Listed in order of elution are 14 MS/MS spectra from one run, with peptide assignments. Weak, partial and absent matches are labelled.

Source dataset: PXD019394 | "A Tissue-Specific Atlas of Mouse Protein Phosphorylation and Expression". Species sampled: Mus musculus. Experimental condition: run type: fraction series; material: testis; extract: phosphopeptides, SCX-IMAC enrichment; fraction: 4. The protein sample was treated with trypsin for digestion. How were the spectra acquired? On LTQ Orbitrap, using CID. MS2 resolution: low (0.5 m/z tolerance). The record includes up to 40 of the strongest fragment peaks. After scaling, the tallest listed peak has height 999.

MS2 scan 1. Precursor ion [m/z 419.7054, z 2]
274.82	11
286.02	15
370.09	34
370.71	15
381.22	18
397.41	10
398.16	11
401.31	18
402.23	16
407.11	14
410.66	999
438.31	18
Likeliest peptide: (+43.01)-GTGAAGSFK
Confidence in the match: very low, 30%
Other candidates: something else, medium, 70%
Neutral mass: 837.396 Da
Peak identities: 370.09 is y8++ | 410.66 is precursor-H2O++

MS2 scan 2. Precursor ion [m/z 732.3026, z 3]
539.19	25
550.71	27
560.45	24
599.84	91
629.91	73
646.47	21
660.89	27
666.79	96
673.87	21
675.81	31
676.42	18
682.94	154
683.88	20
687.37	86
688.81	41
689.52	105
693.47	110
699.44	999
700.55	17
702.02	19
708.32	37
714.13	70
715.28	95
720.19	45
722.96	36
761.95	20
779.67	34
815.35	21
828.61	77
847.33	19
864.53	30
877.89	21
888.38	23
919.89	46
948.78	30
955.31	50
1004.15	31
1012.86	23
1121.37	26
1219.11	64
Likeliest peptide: APEAAVS(+79.97)DDGKS(+79.97)DDELLSSK at M+1
Confidence in the match: low, 60%
Other candidates: APEAAVS(+79.97)DDGKSDDELLS(+79.97)SK at M+1, very low, 20%; APEAAVS(+79.97)DDGKSDDELLSS(+79.97)K at M+1, very low, 15%
The fragments leave the site open.
Species: Mus musculus
Neutral mass: 2193.886 Da (M+1 peak)
Peak identities, assuming the first: 539.19 is b6 | 629.91 is y11++ | 676.42 is y6 | 687.37 is y12++ | 693.47 is b13-H2O++ | 699.44 is precursor-H3PO4+++ | 864.53 is y16-H3PO4++ | 877.89 is y15++ | 948.78 is y17++ | 1121.37 is b11

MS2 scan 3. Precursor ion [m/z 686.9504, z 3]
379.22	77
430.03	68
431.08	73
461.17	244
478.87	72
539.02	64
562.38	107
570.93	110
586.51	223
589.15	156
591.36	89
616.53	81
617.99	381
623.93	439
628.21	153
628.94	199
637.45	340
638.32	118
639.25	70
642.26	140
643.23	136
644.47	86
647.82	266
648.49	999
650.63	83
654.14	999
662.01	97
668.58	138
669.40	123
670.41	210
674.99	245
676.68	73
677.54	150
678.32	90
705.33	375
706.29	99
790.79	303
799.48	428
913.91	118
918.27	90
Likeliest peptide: VPTYPEAC(+57.02)S(+79.97)PGNGGPDFGR at M+1
Confidence in the match: medium, 75%
Other candidates: VPTYPEAC(+57.02)S(+79.97)PGN(+0.98)GGPDFGR, very low, 10%
The extra dalton could be deamidation or an isotope peak.
Species: Mus musculus
Neutral mass: 2057.829 Da (M+1 peak)
Peak identities, assuming the first: 379.22 is y3 | 461.17 is b4 | 570.93 is y11++ | 591.36 is y5 | 628.21 is b12-H3PO4++ | 637.45 is y13-H3PO4++ | 648.49 is y6 | 650.63 is y12++ | 654.14 is precursor-H3PO4+++ | 677.54 is b12++ or y13-H2O++ | 705.33 is y7 | 706.29 is y7 isotope | 799.48 is y15++ | 913.91 is b17++ | 918.27 is b8

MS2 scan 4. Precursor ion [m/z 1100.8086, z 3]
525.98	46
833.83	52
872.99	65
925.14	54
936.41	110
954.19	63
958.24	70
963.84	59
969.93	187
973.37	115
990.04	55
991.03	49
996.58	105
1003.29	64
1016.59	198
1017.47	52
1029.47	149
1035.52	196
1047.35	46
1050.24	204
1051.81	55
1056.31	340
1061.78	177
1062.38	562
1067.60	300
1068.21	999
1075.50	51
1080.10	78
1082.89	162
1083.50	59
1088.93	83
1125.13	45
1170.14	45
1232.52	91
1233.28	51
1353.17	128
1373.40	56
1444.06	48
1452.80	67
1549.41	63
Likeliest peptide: FFTTGS(+79.97)DSESESSLSGEELVTKPVS(+79.97)GNYGK at M+1
Confidence in the match: very low, 25%
Other candidates: FFTTGSDS(+79.97)ESESSLSGEELVTKPVS(+79.97)GNYGK at M+1, very low, 5%; FFTTGS(+79.97)DSESESSLS(+79.97)GEELVTKPVSGNYGK at M+1, very low, 5%; FFTTGS(+79.97)DSESESSLSGEELVTKPVSGNY(+79.97)GK at M+1, very low, 5%; something else, low, 60%
The fragments leave the site open.
Neutral mass: 3299.404 Da (M+1 peak)
Peak identities, assuming the first: 872.99 is y16++ | 936.41 is y27-H3PO4+++ | 954.19 is b9-H3PO4 | 973.37 is y18++ | 996.58 is y28-H2O+++ | 1016.59 is y19++ | 1029.47 is y9 | 1068.21 is precursor-H3PO4+++ | 1075.50 is y21-H3PO4++ | 1232.52 is y23++ | 1353.17 is y26-H3PO4++ | 1452.80 is y27++

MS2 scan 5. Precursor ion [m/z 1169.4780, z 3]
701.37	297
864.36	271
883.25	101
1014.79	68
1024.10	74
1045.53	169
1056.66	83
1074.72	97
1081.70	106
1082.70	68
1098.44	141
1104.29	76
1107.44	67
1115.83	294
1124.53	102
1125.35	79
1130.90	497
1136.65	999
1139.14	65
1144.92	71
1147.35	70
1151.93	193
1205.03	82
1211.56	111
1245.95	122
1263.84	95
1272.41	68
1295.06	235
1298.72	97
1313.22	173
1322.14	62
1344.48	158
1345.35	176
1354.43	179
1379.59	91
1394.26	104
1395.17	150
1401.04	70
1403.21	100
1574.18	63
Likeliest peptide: NLNNSNLFS(+79.97)PVNHDSEDLAS(+79.97)PSEYPENGER at M+1
Confidence in the match: low, 50%
Other candidates: NLNNSNLFS(+79.97)PVNHDSEDLASPS(+79.97)EYPENGER at M+1, very low, 20%; something else, very low, 30%
The fragments leave the site open.
Neutral mass: 3505.412 Da (M+1 peak)
Peak identities, assuming the first: 701.37 is y6 | 864.36 is y7 | 883.25 is b16-H3PO4++ | 1056.66 is y18++ | 1081.70 is b19++ | 1115.83 is b20-H3PO4++ | 1136.65 is precursor-H3PO4+++ | 1211.56 is y21++ | 1245.95 is y22-H3PO4++ | 1272.41 is b23-H3PO4++ | 1295.06 is y22++ | 1344.48 is y11 | 1354.43 is b24-H3PO4++ | 1394.26 is b24-H2O++ | 1403.21 is b24++

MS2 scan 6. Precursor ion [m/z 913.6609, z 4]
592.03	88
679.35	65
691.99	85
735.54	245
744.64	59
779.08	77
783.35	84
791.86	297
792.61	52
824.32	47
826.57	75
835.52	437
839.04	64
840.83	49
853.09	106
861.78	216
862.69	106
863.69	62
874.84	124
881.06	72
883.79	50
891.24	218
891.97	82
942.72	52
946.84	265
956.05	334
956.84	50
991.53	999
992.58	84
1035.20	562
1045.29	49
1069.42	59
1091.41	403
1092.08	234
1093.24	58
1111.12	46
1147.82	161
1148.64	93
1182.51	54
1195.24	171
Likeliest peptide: EASPPGGSSEESQLLISAEPIVVS(+79.97)S(+79.97)DEEGPVEHK at M+1
Confidence in the match: low, 55%
Other candidates: something else, low, 45%
Neutral mass: 3650.614 Da (M+1 peak)
Peak identities: 735.54 is b15++ | 791.86 is b16++ | 826.57 is b17-H2O++ | 835.52 is b17++ | 942.72 is y17-H3PO4++ | 956.05 is y16++ | 991.53 is y17++ | 1035.20 is y18++ | 1091.41 is y19++ | 1147.82 is y20++

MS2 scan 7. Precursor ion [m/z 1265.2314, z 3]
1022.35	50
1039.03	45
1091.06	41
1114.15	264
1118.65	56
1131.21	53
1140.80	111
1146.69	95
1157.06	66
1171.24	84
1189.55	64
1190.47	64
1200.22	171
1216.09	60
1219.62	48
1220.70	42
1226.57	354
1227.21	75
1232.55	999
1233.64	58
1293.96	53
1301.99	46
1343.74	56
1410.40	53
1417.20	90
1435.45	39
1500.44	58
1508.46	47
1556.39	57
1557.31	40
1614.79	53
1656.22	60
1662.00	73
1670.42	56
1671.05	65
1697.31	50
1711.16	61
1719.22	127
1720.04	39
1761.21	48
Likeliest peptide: LLEPLDLS(+79.97)GGDEDEGEAAGGPRGDNASPS(+79.97)PSGTPLVR at M+1
Confidence in the match: very low, 25%
Other candidates: LLEPLDLS(+79.97)GGDEDEGEAAGGPRGDNAS(+79.97)PSPSGTPLVR at M+1, very low, 20%; LLEPLDLS(+79.97)GGDEDEGEAAGGPRGDNASPSPSGT(+79.97)PLVR at M+1, very low, 20%; LLEPLDLS(+79.97)GGDEDEGEAAGGPRGDNASPSPS(+79.97)GTPLVR at M+1, very low, 5%; something else, very low, 30%
The fragments leave the site open.
Neutral mass: 3792.672 Da (M+1 peak)
Peak identities, assuming the first: 1114.15 is y33+++ or y34-H3PO4+++ | 1131.21 is y24-H3PO4++ | 1146.69 is y34+++ | 1171.24 is y24-H2O++ | 1190.47 is b11 | 1216.09 is b24++ | 1232.55 is precursor-H3PO4+++ | 1301.99 is y26++ | 1435.45 is b29-H3PO4++ | 1670.42 is y34-H3PO4++ | 1711.16 is b35-H3PO4++ | 1719.22 is y34++

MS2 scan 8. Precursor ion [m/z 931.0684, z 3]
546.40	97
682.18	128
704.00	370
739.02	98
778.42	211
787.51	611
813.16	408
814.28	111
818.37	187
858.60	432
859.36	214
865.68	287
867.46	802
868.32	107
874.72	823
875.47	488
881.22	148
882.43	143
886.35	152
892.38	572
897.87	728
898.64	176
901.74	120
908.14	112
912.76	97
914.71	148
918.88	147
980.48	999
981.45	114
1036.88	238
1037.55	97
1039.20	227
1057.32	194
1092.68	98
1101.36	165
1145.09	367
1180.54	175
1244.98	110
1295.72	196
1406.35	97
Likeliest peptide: EATEASELILC(+57.02)S(+79.97)PEAEVSLT(+79.97)GMHR at M+1
Confidence in the match: low, 55%
Other candidates: EATEASELILC(+57.02)S(+79.97)PEAEVS(+79.97)LTGMHR at M+1, low, 40%; EATEASELILC(+57.02)SPEAEVS(+79.97)LT(+79.97)GMHR at M+1, very low, 5%
The fragments leave the site open.
Species: Mus musculus
Neutral mass: 2790.183 Da (M+1 peak)
Peak identities, assuming the first: 704.00 is y12++ | 778.42 is y13-H2O++ | 787.51 is y13++ or y20+++ | 818.37 is y14-H3PO4++ | 867.46 is y14++ | 881.22 is y7 | 897.87 is precursor-H3PO4+++ | 980.48 is y8 or y16++ | 1036.88 is y17++ | 1057.32 is b10 | 1101.36 is y18++ | 1145.09 is y19++ | 1180.54 is y10 or y20++ | 1244.98 is y21++ | 1295.72 is y22++

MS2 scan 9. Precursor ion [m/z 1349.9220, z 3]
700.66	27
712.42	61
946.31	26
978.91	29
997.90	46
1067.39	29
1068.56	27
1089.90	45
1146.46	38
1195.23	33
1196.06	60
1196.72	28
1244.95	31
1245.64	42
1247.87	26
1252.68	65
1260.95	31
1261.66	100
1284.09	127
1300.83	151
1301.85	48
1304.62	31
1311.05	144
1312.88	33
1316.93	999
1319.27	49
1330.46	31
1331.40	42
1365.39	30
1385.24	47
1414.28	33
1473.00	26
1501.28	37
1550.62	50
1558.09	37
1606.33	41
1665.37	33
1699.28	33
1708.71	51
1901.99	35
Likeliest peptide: MDTGEVSDIGSQ(+0.98)GAPIVLS(+79.97)DS(+79.97)EEEEMIILEPEKNPK
Confidence in the match: low, 50%
Other candidates: MDTGEVSDIGSQGAPIVLS(+79.97)DS(+79.97)EEEEMIILEPEKNPK at M+1, low, 40%
The extra dalton could be deamidation or an isotope peak.
Species: Mus musculus
Neutral mass: 4046.744 Da
Peak identities, assuming the first: 712.42 is y6 | 1089.90 is y18-H3PO4++ | 1146.46 is y19-H3PO4++ | 1244.95 is y20++ | 1252.68 is y21-H3PO4++ | 1261.66 is b13-NH3 | 1304.62 is b24++ | 1316.93 is precursor-H3PO4+++ | 1365.39 is y24-H3PO4++ | 1414.28 is y24++ | 1550.62 is y27++ | 1699.28 is y30-H2O++

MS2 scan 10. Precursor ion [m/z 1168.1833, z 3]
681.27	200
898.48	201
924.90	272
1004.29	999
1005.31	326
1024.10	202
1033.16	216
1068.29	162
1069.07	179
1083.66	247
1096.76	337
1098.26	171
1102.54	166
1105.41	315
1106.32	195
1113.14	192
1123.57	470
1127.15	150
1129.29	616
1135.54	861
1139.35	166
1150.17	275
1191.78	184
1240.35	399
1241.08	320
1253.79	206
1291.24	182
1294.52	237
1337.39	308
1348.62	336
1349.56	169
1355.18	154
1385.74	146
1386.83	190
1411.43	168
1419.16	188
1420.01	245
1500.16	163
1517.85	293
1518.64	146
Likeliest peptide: LTPRPS(+79.97)PS(+79.97)PMIESTPMSIAGDATPLLDEM(+15.99)DR at M+1
Confidence in the match: very low, 30%
Other candidates: LT(+79.97)PRPS(+79.97)PSPMIESTPMSIAGDATPLLDEM(+15.99)DR at M+1, very low, 15%; LT(+79.97)PRPSPS(+79.97)PMIESTPMSIAGDATPLLDEM(+15.99)DR at M+1, very low, 15%; LTPRPS(+79.97)PSPMIEST(+79.97)PMSIAGDATPLLDEM(+15.99)DR at M+1, very low, 5%; something else, very low, 35%
The fragments leave the site open.
Neutral mass: 3501.528 Da (M+1 peak)
Peak identities, assuming the first: 681.27 is y5 | 898.48 is b8-H3PO4 | 924.90 is y17++ | 1004.29 is y8 | 1005.31 is y8 isotope | 1033.16 is b18-H2O++ | 1096.76 is y29+++ | 1105.41 is y9 | 1106.32 is y9 isotope | 1135.54 is precursor-H3PO4+++ | 1139.35 is y21++ | 1150.17 is b22-H3PO4++ | 1253.79 is y23++ | 1337.39 is b11 or y24++ | 1348.62 is y12 | 1349.56 is y12 isotope | 1385.74 is y25++ | 1411.43 is b26++ | 1420.01 is b27-H3PO4++ or y26-H3PO4++ | 1517.85 is y27++

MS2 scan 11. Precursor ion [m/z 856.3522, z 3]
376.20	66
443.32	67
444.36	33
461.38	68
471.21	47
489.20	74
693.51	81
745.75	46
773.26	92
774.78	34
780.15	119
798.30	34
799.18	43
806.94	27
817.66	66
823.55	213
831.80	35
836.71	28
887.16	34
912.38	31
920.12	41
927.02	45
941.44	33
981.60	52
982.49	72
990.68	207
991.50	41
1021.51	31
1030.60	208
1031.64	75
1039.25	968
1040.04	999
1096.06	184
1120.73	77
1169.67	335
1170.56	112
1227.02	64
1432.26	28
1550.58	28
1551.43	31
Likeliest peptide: LDFLPEMMVDHC(+57.02)SLNS(+79.97)S(+79.97)PVSK at M+1
Confidence in the match: very low, 25%
Other candidates: LDFLPEMMVDHC(+57.02)SLNSS(+79.97)PVS(+79.97)K at M+1, very low, 20%; LDFLPEMMVDHC(+57.02)S(+79.97)LNSS(+79.97)PVSK at M+1, very low, 20%; LDFLPEMMVDHC(+57.02)S(+79.97)LN(+0.98)SS(+79.97)PVSK, very low, 5%; something else, very low, 30%
Neutral mass: 2566.035 Da (M+1 peak)
Peak identities, assuming the first: 376.20 is b3 | 471.21 is b4-H2O | 489.20 is b4 | 693.51 is y17+++ | 745.75 is y12++ | 780.15 is y19+++ or y7-H3PO4 | 823.55 is precursor-H3PO4+++ | 990.68 is y17-H3PO4++ or y16++ | 1030.60 is y17-H2O++ | 1039.25 is y17++ | 1096.06 is y18++ | 1120.73 is y19-H3PO4++ | 1169.67 is y19++ | 1227.02 is y20++

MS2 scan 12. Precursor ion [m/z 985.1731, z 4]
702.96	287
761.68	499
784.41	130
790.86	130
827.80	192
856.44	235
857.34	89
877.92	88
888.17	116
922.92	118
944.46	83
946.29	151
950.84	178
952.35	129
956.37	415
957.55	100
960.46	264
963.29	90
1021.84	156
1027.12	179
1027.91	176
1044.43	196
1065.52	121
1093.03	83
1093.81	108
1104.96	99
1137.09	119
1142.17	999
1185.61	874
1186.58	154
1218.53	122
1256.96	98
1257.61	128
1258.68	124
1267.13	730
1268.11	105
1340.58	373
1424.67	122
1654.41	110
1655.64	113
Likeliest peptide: GPLLFSGALSEGQFYSPPES(+79.97)FAGS(+79.97)DNESDEEVTGKK at M+1
Confidence in the match: very low, 20%
Other candidates: GPLLFSGALSEGQFYSPPES(+79.97)FAGSDNES(+79.97)DEEVTGKK at M+1, very low, 20%; GPLLFSGALSEGQFYSPPESFAGS(+79.97)DNES(+79.97)DEEVTGKK at M+1, very low, 15%; GPLLFSGALSEGQFYSPPES(+79.97)FAGSDNESDEEVT(+79.97)GKK at M+1, very low, 10%; something else, very low, 35%
The fragments leave the site open.
Neutral mass: 3936.663 Da (M+1 peak)
Peak identities, assuming the first: 702.96 is b14++ | 761.68 is y20+++ | 790.86 is y21+++ | 856.44 is b9 | 857.34 is b9 isotope | 960.46 is precursor-H3PO4++++ | 1065.52 is y28+++ | 1093.81 is y19++ | 1142.17 is y20++ | 1185.61 is y21++ | 1257.61 is b13 | 1258.68 is b13 isotope | 1267.13 is y22++ | 1340.58 is y23++ | 1654.41 is b31-H3PO4++

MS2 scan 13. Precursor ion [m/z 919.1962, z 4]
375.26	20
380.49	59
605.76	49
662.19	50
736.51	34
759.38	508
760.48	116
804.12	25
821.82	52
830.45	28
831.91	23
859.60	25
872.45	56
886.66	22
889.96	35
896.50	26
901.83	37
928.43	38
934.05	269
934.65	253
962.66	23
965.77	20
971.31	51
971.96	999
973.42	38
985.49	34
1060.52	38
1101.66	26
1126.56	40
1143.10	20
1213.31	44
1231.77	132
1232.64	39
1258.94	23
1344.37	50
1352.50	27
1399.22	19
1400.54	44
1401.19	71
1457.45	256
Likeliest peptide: SGSC(+57.02)SS(+79.97)PQPKPNYPPLS(+79.97)PPLPLPQLLPSVTEAR at M+2
Confidence in the match: low, 45%
Other candidates: SGS(+79.97)C(+57.02)SSPQPKPNYPPLS(+79.97)PPLPLPQLLPSVTEAR at M+2, very low, 15%; SGSC(+57.02)S(+79.97)SPQPKPNYPPLS(+79.97)PPLPLPQLLPSVTEAR at M+2, very low, 10%; S(+79.97)GSC(+57.02)SSPQPKPNYPPLS(+79.97)PPLPLPQLLPSVTEAR at M+2, very low, 10%; something else, very low, 20%
The fragments leave the site open.
Neutral mass: 3672.756 Da (M+2 peak)
Peak identities, assuming the first: 375.26 is y3 | 759.38 is y7 | 760.48 is y7 isotope | 872.45 is y8 | 934.65 is y25+++ | 985.49 is y9 | 1101.66 is y20++ | 1400.54 is b25++ | 1457.45 is b26++

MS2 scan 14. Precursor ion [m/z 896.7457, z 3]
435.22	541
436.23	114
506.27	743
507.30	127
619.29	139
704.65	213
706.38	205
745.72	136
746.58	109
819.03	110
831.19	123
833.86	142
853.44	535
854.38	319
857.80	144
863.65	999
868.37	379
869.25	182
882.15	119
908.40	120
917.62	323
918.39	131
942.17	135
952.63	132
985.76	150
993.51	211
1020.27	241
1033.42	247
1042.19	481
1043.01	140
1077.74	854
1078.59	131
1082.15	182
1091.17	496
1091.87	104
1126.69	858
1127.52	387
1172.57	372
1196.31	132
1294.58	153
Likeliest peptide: DARPPS(+79.97)S(+79.97)PPMPVIDNVFSLAPYR at M+2
Confidence in the match: high, 99%
Modified residues: phosphorylation on S6 and phosphorylation on S7
Elemental formula: C114H178N30O39P2S
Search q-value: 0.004
Neutral mass: 2687.215 Da (M+2 peak)
Order taken from the database: A2-R3, P4-M10, P11-N15, P21-R23
Peak identities: 435.22 is y3 | 436.23 is y3 isotope | 506.27 is y4 | 507.30 is y4 isotope | 619.29 is y5 | 704.65 is b13-H3PO4++ | 706.38 is y6 | 745.72 is y13++ | 819.03 is b15-H3PO4++ | 853.44 is y7 | 854.38 is y7 isotope | 857.80 is y22+++ | 863.65 is precursor-H3PO4+++ | 908.40 is y16++ or b16-H2O++ | 917.62 is b16++ | 942.17 is b17-H3PO4++ | 952.63 is y8 | 985.76 is b18-H3PO4++ | 1042.19 is b19-H3PO4++ | 1077.74 is b20-H3PO4++ | 1082.15 is b19-H2O++ | 1091.17 is b19++ | 1126.69 is b20++ | 1172.57 is y20++ | 1196.31 is b10 | 1294.58 is y11 or b12-H3PO4